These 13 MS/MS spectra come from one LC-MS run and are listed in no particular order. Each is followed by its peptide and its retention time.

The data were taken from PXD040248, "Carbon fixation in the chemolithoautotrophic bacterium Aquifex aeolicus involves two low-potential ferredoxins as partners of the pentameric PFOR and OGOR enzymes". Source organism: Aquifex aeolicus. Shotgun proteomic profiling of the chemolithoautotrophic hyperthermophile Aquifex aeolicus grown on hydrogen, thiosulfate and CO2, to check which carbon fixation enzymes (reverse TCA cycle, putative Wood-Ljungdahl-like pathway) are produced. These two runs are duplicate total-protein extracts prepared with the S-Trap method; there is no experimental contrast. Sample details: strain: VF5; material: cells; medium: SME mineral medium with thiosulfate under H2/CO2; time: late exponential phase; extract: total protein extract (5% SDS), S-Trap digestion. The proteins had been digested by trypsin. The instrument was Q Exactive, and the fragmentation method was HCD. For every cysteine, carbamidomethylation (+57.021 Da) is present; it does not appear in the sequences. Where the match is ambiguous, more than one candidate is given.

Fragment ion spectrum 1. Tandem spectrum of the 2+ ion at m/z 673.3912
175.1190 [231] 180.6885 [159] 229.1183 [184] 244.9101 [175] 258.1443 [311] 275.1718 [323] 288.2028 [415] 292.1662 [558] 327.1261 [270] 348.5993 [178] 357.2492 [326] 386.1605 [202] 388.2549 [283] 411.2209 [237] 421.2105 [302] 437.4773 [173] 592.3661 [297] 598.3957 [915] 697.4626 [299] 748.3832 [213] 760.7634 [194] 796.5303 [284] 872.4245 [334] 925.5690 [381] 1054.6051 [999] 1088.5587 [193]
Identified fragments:
m/z 275.1718: y2
m/z 388.2549: y3
m/z 598.3957: y5
m/z 697.4626: y6
m/z 796.5303: y7
m/z 925.5690: y8
m/z 1054.6051: y9
m/z 292.1662: b2
m/z 421.2105: b3
m/z 748.3832: b6
m/z 258.1443: y2-NH3
m/z 229.1183: internal-EV
Best hit: YKEEVVPILQK - near certain
Eluted at 75.1 min

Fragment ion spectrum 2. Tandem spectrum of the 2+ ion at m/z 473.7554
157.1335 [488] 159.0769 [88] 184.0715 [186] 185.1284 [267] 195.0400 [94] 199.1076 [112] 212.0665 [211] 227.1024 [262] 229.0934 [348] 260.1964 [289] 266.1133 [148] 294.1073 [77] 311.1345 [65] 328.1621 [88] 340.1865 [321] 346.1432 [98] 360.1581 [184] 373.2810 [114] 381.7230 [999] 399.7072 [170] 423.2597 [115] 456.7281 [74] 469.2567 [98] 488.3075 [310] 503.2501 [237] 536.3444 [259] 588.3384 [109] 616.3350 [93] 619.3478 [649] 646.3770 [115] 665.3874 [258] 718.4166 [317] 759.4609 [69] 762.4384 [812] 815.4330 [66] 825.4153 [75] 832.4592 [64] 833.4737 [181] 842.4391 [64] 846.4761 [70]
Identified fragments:
m/z 260.1964: y2
m/z 373.2810: y3
m/z 488.3075: y4
m/z 619.3478: y5
m/z 718.4166: y6
m/z 832.4592: y7
m/z 229.0934: b2
m/z 328.1621: b3
m/z 815.4330: y7-NH3
m/z 212.0665: b2-NH3
m/z 311.1345: b3-NH3
m/z 346.1432: internal-VMD
m/z 360.1581: internal-MDI
Best hit: NNVMDIIK - near certain
Likely also present: IAPELYLK, charge 2, m/z 473.78; its peaks: b2 185.1284, y3 423.2597, y4 536.3444, y5 665.3874, y6 762.4384, y7 833.4737
Eluted at 82.6 min

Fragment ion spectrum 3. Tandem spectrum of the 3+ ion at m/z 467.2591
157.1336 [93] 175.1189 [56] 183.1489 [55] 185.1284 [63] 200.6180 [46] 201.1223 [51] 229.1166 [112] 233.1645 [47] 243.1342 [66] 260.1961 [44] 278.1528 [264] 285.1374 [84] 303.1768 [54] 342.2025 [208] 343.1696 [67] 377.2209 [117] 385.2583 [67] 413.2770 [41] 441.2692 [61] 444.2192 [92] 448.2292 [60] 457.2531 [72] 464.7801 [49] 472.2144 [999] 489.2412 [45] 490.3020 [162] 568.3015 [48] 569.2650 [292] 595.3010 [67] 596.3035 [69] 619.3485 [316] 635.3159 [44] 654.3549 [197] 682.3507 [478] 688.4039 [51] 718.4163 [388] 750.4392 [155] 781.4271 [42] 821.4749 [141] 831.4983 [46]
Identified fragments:
m/z 278.1528: y2
m/z 377.2209: y3
m/z 490.3020: y4
m/z 619.3485: y5
m/z 718.4163: y6
m/z 831.4983: y7
m/z 464.7801: y8++
m/z 343.1696: b3
m/z 472.2144: b4
m/z 569.2650: b5
m/z 285.1374: b5++
m/z 682.3507: b6
m/z 444.2192: a4
m/z 654.3549: a6
m/z 201.1223: internal-VE-CO
m/z 229.1166: internal-VE
m/z 243.1342: internal-EL
m/z 342.2025: internal-LVE
m/z 441.2692: internal-VELV
Best hit: REGEPLVELVMK - near certain
Eluted at 104.2 min

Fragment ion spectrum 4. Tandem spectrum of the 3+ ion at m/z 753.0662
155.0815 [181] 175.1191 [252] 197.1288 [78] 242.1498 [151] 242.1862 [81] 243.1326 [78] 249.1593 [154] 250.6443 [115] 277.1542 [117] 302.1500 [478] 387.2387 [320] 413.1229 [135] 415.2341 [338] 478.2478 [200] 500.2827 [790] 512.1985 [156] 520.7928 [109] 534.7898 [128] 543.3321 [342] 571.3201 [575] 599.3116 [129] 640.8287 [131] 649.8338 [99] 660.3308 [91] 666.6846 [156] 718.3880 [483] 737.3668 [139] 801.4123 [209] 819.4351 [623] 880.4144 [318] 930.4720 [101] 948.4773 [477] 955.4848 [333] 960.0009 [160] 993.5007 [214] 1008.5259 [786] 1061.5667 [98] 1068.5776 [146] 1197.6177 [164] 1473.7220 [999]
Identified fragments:
m/z 175.1191: y1
m/z 500.2827: y4
m/z 250.6443: y4++
m/z 571.3201: y5
m/z 718.3880: y6
m/z 819.4351: y7
m/z 948.4773: y8
m/z 1061.5667: y9
m/z 660.3308: y11++
m/z 1473.7220: y13
m/z 737.3668: y13++
m/z 801.4123: y14++
m/z 960.0009: y17++
m/z 1008.5259: y18++
m/z 242.1498: b3
m/z 930.4720: y8-H2O
m/z 155.0815: internal-PG
m/z 242.1862: internal-LK
m/z 243.1326: internal-EI
m/z 302.1500: internal-PGF
m/z 415.2341: internal-IPGF
m/z 543.3321: internal-PGFLK
Best hit: GAIPGFLKPGEEIETFAPLDR - near certain
Eluted at 133.5 min

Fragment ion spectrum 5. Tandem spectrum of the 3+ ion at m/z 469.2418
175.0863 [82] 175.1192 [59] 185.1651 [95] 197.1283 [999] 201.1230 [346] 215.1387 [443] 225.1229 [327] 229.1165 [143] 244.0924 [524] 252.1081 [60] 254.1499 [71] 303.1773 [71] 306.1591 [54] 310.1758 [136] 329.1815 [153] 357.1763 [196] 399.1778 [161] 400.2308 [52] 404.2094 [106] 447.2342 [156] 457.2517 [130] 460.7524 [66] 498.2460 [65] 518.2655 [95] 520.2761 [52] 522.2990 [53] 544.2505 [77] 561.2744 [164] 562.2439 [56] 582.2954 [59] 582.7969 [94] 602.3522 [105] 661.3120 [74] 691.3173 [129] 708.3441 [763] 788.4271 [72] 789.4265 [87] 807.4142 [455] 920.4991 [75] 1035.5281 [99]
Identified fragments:
m/z 310.1758: y2
m/z 447.2342: y3
m/z 561.2744: y4
m/z 708.3441: y5
m/z 807.4142: y6
m/z 404.2094: y6++
m/z 920.4991: y7
m/z 460.7524: y7++
m/z 1035.5281: y8
m/z 518.2655: y8++
m/z 582.2954: y10++
m/z 544.2505: y4-NH3
m/z 691.3173: y5-NH3
m/z 225.1229: b2-H2O
m/z 215.1387: a2
m/z 201.1230: internal-DL-CO
m/z 229.1165: internal-DL
m/z 244.0924: internal-GAD
m/z 252.1081: internal-NH
m/z 357.1763: internal-LGAD
m/z 399.1778: internal-FNH
m/z 498.2460: internal-VFNH
m/z 562.2439: internal-FNHY
Best hit: ELGADLVFNHYK - near certain
Eluted at 100.7 min

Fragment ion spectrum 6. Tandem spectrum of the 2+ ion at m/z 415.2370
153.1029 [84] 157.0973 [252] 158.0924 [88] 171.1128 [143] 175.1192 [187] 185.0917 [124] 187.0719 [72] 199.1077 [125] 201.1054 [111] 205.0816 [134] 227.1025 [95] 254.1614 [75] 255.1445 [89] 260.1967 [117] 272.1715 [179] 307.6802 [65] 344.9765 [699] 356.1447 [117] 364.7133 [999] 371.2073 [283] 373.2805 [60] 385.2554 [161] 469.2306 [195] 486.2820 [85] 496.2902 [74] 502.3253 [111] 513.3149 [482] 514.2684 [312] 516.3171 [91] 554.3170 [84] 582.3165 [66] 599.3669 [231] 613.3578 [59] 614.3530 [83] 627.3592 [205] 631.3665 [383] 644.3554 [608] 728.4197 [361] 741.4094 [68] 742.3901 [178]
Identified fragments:
m/z 260.1967: y2
m/z 373.2805: y3
m/z 502.3253: y4
m/z 631.3665: y5
m/z 728.4197: y6
m/z 364.7133: y6++
m/z 199.1077: b2
m/z 613.3578: y5-H2O
m/z 171.1128: a2
m/z 356.1447: internal-PEE
m/z 469.2306: internal-PEEL
m/z 582.3165: internal-PEELL
Best hit: TPEELLK - near certain
Likely also present: SPMQIPR, charge 2, m/z 414.72; its peaks: y1 175.1192, b2 185.0917, y2 272.1715, y3 385.2554, y4 513.3149, y5 644.3554, y6 741.4094
Eluted at 46.0 min

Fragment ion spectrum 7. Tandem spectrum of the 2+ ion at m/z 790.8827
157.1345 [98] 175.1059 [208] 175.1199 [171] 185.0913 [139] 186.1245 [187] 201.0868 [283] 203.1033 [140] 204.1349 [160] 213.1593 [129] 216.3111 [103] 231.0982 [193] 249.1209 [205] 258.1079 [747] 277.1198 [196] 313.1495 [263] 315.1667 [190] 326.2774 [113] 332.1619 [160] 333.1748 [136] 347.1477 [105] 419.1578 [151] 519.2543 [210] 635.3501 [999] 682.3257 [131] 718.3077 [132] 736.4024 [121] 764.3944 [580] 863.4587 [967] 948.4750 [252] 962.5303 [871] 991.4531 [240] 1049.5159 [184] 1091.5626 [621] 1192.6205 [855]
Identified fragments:
m/z 175.1199: y1
m/z 635.3501: y5
m/z 764.3944: y6
m/z 863.4587: y7
m/z 962.5303: y8
m/z 1091.5626: y9
m/z 1192.6205: y10
m/z 201.0868: b2
m/z 258.1079: b3
m/z 718.3077: b7
m/z 682.3257: y12-NH3++
m/z 203.1033: internal-TE-CO
m/z 231.0982: internal-TE
m/z 419.1578: internal-EGMT
Best hit: AEGMTEVVEPYLSR - near certain
Eluted at 116.1 min

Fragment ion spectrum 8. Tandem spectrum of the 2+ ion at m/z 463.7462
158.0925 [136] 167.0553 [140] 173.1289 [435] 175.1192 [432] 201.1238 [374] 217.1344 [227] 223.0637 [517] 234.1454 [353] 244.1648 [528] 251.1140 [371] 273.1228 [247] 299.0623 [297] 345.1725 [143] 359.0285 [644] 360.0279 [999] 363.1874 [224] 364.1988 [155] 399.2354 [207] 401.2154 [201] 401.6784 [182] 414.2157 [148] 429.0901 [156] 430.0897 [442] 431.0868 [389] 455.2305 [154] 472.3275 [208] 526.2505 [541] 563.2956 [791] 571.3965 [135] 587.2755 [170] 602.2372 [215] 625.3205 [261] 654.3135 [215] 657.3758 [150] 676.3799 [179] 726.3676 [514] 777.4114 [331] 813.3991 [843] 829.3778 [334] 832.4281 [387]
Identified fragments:
m/z 234.1454: y2
m/z 363.1874: y3
m/z 526.2505: y4
m/z 625.3205: y5
m/z 726.3676: y6
m/z 813.3991: y7
m/z 201.1238: b2
m/z 173.1289: a2
m/z 455.2305: p-NH3++
Best hit: ISTVYESK - near certain
Eluted at 26.5 min

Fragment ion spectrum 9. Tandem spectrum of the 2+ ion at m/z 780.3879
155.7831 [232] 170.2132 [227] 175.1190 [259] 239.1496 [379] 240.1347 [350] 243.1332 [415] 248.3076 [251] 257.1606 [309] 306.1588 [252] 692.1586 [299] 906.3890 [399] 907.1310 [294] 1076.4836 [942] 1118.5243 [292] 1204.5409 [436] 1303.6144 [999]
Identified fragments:
m/z 175.1190: y1
m/z 306.1588: y2
m/z 906.3890: y7
m/z 1076.4836: y9
m/z 1204.5409: y10
m/z 1303.6144: y11
m/z 257.1606: b2
m/z 239.1496: b2-H2O
m/z 240.1347: b2-NH3
m/z 243.1332: internal-LE
Best hit: KQVQGLENPMEMR - near certain
Eluted at 69.7 min

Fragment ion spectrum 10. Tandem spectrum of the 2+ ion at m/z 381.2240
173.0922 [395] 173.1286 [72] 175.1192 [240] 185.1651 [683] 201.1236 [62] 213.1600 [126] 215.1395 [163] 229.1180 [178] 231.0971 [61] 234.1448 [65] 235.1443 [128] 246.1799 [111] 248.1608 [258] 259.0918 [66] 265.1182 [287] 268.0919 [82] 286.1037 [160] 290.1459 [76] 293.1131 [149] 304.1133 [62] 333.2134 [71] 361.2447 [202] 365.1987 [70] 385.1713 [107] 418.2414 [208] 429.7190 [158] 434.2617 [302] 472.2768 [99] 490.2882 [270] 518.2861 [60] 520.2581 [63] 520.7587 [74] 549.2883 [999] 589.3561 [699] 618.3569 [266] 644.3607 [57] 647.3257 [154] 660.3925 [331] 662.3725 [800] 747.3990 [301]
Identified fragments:
m/z 248.1608: y2
m/z 361.2447: y3
m/z 490.2882: y4
m/z 589.3561: y5
m/z 660.3925: y6
m/z 173.0922: b2
m/z 472.2768: y4-H2O
Best hit: TAVELTK - near certain
Eluted at 21.0 min

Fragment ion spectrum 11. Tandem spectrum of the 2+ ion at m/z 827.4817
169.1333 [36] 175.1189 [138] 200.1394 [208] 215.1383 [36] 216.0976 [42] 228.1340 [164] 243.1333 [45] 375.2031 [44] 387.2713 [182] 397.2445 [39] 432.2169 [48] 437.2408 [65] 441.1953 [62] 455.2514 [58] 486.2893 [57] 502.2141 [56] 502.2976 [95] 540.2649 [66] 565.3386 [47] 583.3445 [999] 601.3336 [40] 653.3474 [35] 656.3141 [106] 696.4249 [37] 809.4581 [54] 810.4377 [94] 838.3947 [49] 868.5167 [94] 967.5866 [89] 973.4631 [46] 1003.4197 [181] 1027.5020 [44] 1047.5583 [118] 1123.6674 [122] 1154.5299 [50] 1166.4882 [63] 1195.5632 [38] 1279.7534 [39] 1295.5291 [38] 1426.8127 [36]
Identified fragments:
m/z 486.2893: y4
m/z 583.3445: y5
m/z 696.4249: y6
m/z 868.5167: y8
m/z 967.5866: y9
m/z 1123.6674: y11
m/z 1279.7534: y13
m/z 1426.8127: y14
m/z 228.1340: b2
m/z 375.2031: b3
m/z 432.2169: b4
m/z 565.3386: y5-H2O
m/z 200.1394: a2
m/z 215.1383: internal-IE-CO
m/z 243.1333: internal-IE
m/z 437.2408: internal-PPIE
Best hit: NIFGVGVVTAIPPIEK - near certain
Eluted at 136.1 min

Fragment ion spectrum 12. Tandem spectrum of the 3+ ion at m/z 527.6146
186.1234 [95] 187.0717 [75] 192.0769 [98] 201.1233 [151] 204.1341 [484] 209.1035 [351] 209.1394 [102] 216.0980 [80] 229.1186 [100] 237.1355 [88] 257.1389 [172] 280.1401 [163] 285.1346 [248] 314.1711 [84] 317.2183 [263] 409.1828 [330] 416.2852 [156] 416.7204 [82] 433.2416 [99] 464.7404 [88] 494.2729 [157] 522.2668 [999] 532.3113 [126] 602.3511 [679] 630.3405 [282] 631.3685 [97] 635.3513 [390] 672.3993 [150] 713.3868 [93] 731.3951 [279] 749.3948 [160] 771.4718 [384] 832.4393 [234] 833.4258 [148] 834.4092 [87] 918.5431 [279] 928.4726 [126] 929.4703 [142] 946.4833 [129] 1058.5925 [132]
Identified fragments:
m/z 204.1341: y2
m/z 317.2183: y3
m/z 416.2852: y4
m/z 602.3511: y6
m/z 731.3951: y7
m/z 832.4393: y8
m/z 416.7204: y8++
m/z 946.4833: y9
m/z 209.1035: b2
m/z 280.1401: b3
m/z 409.1828: b4
m/z 522.2668: b5
m/z 635.3513: b6
m/z 749.3948: b7
m/z 186.1234: y2-H2O
m/z 713.3868: y7-H2O
m/z 928.4726: y9-H2O
m/z 464.7404: y9-H2O++
m/z 494.2729: a5
m/z 187.0717: internal-EG
m/z 201.1233: internal-EV-CO
m/z 216.0980: internal-NT
m/z 229.1186: internal-EV
m/z 314.1711: internal-AEL
m/z 929.4703: y9-H2O isotope
Best hit: AHAELINTEGEVIGK - near certain
Eluted at 71.8 min

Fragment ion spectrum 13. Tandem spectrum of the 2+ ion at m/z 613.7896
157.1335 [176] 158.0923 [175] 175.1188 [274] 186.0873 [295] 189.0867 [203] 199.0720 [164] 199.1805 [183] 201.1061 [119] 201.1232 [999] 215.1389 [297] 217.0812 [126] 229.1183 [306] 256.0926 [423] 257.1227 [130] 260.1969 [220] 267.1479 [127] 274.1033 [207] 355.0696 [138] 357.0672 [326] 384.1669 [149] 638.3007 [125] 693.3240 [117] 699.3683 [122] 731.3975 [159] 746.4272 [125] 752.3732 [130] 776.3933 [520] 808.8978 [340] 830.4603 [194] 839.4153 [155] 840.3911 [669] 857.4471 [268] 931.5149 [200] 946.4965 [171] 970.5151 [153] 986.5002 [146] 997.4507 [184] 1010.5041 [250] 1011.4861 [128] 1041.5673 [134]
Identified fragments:
m/z 175.1188: y1
m/z 693.3240: y5
m/z 840.3911: y6
m/z 1010.5041: y8
m/z 217.0812: b2
m/z 274.1033: b3
m/z 158.0923: y1-NH3
m/z 776.3933: y6-CH4SO
m/z 946.4965: y8-CH4SO
m/z 199.0720: b2-H2O
m/z 256.0926: b3-H2O
m/z 189.0867: a2
Best hit: DTGIFEM(+15.99)LER - near certain
Eluted at 113.7 min